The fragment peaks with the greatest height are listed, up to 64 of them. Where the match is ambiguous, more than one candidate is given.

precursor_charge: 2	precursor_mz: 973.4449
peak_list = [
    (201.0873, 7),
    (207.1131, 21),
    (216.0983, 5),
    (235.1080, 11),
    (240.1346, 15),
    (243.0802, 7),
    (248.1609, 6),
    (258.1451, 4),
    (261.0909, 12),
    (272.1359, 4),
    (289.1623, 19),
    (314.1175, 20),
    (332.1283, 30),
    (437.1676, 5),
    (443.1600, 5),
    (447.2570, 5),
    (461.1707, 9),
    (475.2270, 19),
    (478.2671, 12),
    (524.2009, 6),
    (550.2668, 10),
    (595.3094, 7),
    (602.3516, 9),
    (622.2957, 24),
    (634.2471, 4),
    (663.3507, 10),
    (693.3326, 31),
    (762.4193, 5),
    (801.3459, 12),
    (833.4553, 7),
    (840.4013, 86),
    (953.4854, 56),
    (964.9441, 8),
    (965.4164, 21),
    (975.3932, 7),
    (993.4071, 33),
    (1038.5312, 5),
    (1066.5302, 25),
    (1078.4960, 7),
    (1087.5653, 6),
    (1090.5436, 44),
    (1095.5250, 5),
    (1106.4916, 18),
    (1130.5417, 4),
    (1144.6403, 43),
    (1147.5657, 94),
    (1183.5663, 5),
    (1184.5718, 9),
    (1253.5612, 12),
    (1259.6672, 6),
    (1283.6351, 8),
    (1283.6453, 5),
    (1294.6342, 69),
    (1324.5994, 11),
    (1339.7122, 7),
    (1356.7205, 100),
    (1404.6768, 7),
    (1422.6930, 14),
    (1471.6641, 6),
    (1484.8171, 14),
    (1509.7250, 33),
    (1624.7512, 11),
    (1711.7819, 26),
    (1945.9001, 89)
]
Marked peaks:
y2	289.1623
y4	475.2270
y5	622.2957
y6	693.3326
y7	840.4013
y8	953.4854
y9	1090.5436
y10	1147.5657
y11	1294.6342
y12	1422.6930
y13	1509.7250
y14	1624.7512
y15	1711.7819
b2	235.1080
b4	437.1676
b5	524.2009
b9	993.4071
b10	1106.4916
b11	1253.5612
b12	1324.5994
b13	1471.6641
y2-NH3	272.1359
y10-NH3	1130.5417
y12-H2O	1404.6768
b6-H2O	634.2471
b9-H2O	975.3932
a2	207.1131
a9	965.4164
a10	1078.4960
int(SQ)	216.0983
Interpretation: SFSDSQFGHIFAFGENR (very high)
Mods: none
Elemental formula: C88H120N24O27
Theoretical neutral mass: 1944.8755 Da
Share of listed intensity explained: 57%
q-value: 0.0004
Source protein: Acetyl-CoA carboxylase (ACC1, Q00955)
Organism: Saccharomyces cerevisiae
Order not shown by the fragments: S1-F2, G14-E15, N16-R17

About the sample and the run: Organism(s): Saccharomyces cerevisiae. Experimental condition: material: affinity pull-down eluate. Protein cleavage by trypsin. Instrument of acquisition: Orbitrap Fusion Lumos. Charge deconvolution was applied to those fragments whose charge was readable.